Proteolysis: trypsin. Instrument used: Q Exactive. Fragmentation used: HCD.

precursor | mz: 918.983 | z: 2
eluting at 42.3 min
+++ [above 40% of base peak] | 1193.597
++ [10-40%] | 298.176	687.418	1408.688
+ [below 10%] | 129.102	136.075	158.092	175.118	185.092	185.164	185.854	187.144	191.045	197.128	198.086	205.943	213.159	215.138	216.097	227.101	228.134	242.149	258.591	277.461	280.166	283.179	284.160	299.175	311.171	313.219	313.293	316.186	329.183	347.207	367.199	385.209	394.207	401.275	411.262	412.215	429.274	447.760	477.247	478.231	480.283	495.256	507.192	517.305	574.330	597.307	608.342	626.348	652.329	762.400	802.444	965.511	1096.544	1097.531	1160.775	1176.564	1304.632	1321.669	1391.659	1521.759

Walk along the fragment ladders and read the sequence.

With m/z 918.983 and charge 2+, the precursor has a neutral mass of 1835.951 Da.

y ladder as read from the C-terminus, with water plus a proton (19.018) as the base:
y1 175.118: +156.100 = R
y3 347.207: +172.089 = tentatively A + T, order unknown
y5 517.305: +170.098 = tentatively A + V, or G + L/I, order unknown
y6 574.330: +57.025 = G
y7 687.418: +113.088 = L/I
y8 802.444: +115.026 = D
y9 965.511: +163.067 = Y
y10 1096.544: +131.033 = M
y11 1193.597: +97.053 = P
y12 1321.669: +128.072 = Q
y13 1408.688: +87.019 = S
y14 1521.759: +113.071 = L/I
Intact peptide (MH+) less the final y ion: 315.20 = residues left unassigned

b-ion series, N-terminus onward, starting at 1.007 (a proton):
b2 215.138: +214.131 = tentatively L/I + T, order unknown
b3 316.186: +101.048 = T
b4 429.274: +113.088 = L/I

That gives (214.131 Da)TLSQPMYDLG(170.098 Da)(172.089 Da)R; these steps do not settle the rest. L = Leu or Ile.

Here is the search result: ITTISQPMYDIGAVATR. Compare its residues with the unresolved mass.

IT weighs 214.132, for the gap of 214.131.
AV weighs 170.106, for the gap of 170.098.
AT weighs 172.085, for the gap of 172.089.
The whole peptide comes to 1835.945 Da, against 1835.951 measured.

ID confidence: confident, 99%
Assignments: 136.08 [imm Y], 158.09 [y1-NH3], 175.12 [y1], 187.14 [a2], 197.13 [b2-H2O], 198.09 [internal-SQ-H2O], 215.14 [b2], 216.10 [internal-SQ], 228.13 [internal-GAV], 242.15 [internal-IGA], 298.18 [b3-H2O], 311.17 [internal-ISQ-H2O], 316.19 [b3], 329.18 [internal-ISQ], 347.21 [y3], 401.28 [a4], 411.26 [b4-H2O], 429.27 [b4], 507.19 [internal-PMYD], 517.31 [y5], 574.33 [y6], 597.31 [y11^2], 626.35 [b6-H2O], 652.33 [y12-H2O^2], 687.42 [y7], 802.44 [y8], 965.51 [y9], 1096.54 [y10], 1176.56 [y11-NH3], 1193.60 [y11], 1304.63 [y12-NH3], 1321.67 [y12], 1391.66 [y13-NH3], 1408.69 [y13], 1521.76 [y14]